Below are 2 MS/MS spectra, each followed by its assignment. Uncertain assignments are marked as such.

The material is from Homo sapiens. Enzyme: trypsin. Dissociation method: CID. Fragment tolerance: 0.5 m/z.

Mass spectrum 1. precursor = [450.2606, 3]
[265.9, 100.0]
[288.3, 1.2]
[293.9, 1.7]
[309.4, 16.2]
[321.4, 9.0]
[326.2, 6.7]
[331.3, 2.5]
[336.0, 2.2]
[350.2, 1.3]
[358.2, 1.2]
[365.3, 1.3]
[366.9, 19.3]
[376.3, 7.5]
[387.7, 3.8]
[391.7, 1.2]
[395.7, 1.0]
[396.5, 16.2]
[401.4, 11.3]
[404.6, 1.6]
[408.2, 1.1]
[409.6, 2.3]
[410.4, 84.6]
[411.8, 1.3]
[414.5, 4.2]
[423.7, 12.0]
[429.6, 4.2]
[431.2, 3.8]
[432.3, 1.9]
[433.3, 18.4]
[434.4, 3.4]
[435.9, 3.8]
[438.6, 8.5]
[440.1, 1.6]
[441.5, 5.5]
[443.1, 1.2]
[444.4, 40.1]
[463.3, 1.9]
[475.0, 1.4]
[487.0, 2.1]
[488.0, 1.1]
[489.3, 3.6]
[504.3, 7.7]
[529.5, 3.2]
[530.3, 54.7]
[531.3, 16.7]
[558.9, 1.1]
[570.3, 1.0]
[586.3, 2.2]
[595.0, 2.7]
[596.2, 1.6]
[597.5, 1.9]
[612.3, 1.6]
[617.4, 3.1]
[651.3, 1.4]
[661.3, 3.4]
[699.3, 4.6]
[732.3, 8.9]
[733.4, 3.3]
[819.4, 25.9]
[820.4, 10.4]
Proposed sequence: (+229.16)-ITGC(+57.02)ASPGK(+229.16)
Conf.: 85%
Alternative assignments: (+229.16)-DWSNLAGK(+229.16) (10%)
Backbone bonds with an ion: 5 of 8
Measured neutral mass: 1347.760 Da
Residues whose order the peaks leave open: I1-C4
Ion assignments for the leading candidate: y1+ 376.3, y2+ 433.3, y3+ 530.3, y3++ 265.9, y4+ 617.4, y4++ 309.4, b4+ 661.3, b4++ 331.3, b5+ 732.3, b5++ 366.9, b6+ 819.4, b6++ 410.4, b6-H2O++ 401.4, y2+ isotope 434.4, y3+ isotope 531.3, b5+ isotope 733.4, b6+ isotope 820.4

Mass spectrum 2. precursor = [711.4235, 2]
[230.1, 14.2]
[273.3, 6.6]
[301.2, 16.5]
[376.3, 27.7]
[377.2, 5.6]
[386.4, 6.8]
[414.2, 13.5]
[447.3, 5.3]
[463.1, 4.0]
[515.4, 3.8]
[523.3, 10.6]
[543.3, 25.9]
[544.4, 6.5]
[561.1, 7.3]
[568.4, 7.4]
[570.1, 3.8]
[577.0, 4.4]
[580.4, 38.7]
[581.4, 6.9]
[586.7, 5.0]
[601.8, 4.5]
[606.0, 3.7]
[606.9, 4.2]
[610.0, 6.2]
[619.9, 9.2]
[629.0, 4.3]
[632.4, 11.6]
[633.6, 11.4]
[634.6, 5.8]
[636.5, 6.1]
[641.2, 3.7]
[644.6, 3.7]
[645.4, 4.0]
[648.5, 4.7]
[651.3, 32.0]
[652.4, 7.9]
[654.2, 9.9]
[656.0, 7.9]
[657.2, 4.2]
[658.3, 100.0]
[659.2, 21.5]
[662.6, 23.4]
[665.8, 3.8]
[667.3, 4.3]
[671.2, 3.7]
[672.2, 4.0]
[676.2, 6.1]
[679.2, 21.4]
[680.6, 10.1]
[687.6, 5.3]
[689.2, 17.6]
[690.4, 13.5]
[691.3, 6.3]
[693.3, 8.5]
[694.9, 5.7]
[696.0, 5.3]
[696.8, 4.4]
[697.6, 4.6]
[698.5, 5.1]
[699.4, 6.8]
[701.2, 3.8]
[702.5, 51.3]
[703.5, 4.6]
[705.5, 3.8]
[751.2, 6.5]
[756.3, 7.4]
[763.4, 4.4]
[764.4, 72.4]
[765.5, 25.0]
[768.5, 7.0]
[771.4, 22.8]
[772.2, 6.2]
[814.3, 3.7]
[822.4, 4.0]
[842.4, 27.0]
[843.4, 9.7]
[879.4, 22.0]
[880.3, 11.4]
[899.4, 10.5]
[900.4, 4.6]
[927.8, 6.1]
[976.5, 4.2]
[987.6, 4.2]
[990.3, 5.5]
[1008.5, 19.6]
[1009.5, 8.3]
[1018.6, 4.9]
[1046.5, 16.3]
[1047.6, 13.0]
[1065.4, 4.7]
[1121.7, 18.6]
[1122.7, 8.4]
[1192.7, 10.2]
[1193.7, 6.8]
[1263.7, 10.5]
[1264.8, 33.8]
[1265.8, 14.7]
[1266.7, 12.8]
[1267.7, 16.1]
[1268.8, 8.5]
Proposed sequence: (+229.16)-ALEDLAGFK(+229.16)
Conf.: 50%
Alternative assignments: (+229.16)-AIEDLAGFK(+229.16) (50%)
Measured neutral mass: 1420.832 Da
Ion assignments for the leading candidate: y1+ 376.3, y2+ 523.3, y3+ 580.4, y4+ 651.3, y5+ 764.4, y6+ 879.4, y7+ 1008.5, y8+ 1121.7, b1+ 301.2, b2+ 414.2, b3+ 543.3, b4+ 658.3, b5+ 771.4, b6+ 842.4, b7+ 899.4, b8+ 1046.5, a1+ 273.3, parent-H2O++ 702.5, y1+ isotope 377.2, b3+ isotope 544.4, y3+ isotope 581.4, y4+ isotope 652.4, b4+ isotope 659.2, y5+ isotope 765.5, b5+ isotope 772.2, b6+ isotope 843.4, y6+ isotope 880.3, b7+ isotope 900.4, y7+ isotope 1009.5, b8+ isotope 1047.6, y8+ isotope 1122.7